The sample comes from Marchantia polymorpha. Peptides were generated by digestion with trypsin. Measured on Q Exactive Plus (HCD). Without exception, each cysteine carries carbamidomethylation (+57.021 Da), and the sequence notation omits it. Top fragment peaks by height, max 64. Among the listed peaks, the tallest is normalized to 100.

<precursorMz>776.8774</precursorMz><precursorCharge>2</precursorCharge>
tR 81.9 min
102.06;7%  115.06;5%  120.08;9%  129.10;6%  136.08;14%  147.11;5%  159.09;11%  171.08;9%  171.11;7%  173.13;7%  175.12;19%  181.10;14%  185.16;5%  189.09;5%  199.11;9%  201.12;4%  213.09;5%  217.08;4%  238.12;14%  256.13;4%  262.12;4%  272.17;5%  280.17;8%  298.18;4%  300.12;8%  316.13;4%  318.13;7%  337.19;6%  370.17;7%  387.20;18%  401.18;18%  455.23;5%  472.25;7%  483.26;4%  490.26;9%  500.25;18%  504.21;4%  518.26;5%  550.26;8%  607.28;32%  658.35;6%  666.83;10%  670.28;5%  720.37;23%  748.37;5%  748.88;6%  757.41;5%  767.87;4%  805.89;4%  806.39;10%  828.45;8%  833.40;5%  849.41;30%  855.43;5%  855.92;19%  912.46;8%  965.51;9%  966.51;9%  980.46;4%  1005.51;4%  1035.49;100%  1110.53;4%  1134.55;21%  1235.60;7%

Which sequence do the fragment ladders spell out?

Precursor record: m/z 776.8774 | charge 2+ | neutral mass 1551.740 Da.

y series, read from the C-terminus, beginning at water plus a proton (19.018):
y1 175.12: +156.10 = R
y3 387.20: +212.08 = possibly D + P
y4 550.26: +163.06 = Y
y5 607.28: +57.02 = G
y6 720.37: +113.09 = L/I
y7 849.41: +129.04 = E
y8 1035.49: +186.08 = W
y9 1134.55: +99.06 = V
y10 1235.60: +101.05 = T
Interval from the last y ion to the full peptide (MH+): 317.15 = a stretch that the mass alone does not identify

Partial sequence: {317.15}TVWELGY{212.08}R. Any L could be I.

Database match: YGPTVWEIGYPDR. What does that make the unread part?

YGP accounts for the 317.15 gap (calc. 317.138).
PD accounts for the 212.08 gap (calc. 212.080).
Its calculated mass is 1551.736 Da, and the precursor gives 1551.740.

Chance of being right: 99%
Ion assignments: 1035.49 is y8+ | 607.28 is y5+ | 849.41 is y7+ | 720.37 is y6+ | 1134.55 is y9+ | 175.12 is y1+ | 387.20 is y3+ | 401.18 is b4-H2O+ | 500.25 is b5-H2O+ | 136.08 is immonium Y | 238.12 is internal-GPT-H2O | 181.10 is internal-PT-H2O | 159.09 is immonium W | 666.83 is y11++ | 199.11 is internal-PT | 490.26 is a5+ | 280.17 is internal-PTV-H2O | 550.26 is y4+ | 1235.60 is y10+ | 102.06 is immonium E | 171.11 is internal-IG | 173.13 is internal-TV-CO | 370.17 is y3-NH3+ | 518.26 is b5+ | 213.09 is internal-PD | 316.13 is internal-WE | 767.87 is prec-H2O++ | 201.12 is internal-TV | 256.13 is internal-GPT | 298.18 is internal-PTV